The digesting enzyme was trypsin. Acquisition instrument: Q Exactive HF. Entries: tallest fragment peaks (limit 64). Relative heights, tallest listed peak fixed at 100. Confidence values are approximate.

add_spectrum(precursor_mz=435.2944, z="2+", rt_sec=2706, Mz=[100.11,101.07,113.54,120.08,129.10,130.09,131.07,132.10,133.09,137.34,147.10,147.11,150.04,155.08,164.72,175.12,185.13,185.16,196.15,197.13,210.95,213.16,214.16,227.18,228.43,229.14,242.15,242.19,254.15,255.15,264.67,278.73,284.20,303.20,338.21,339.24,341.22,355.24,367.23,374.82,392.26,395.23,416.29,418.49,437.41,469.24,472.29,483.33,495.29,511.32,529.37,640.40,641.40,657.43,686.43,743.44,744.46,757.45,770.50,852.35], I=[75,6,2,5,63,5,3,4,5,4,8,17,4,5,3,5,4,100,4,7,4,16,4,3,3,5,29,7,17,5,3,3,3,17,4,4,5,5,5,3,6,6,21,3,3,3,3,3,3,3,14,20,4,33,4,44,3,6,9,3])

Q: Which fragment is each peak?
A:
147.11: y1 +K
303.20: y3 +GV
416.29: y4 +L
529.37: y5 +I
657.43: y6 +Q
213.16: b2 +VI
341.22: b3 +Q
129.10: y1-H2O
130.09: y1-NH3
640.40: y6-NH3
185.16: a2
284.20: int(ILG)
355.24: int(IQI)
101.07: imm(Q)

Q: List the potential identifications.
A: VIQILGVK - very strong, 99%

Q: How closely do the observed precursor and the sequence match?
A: The error is -0.4 ppm relative to the theoretical m/z of 435.2946.

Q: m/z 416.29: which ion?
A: Assignment for m/z 416.29: y4, i.e. the last 4 residues (LGVK), charge 1+.

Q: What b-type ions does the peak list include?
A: b2 and b3.

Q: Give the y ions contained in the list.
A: y1, y3, y4, y5 and y6.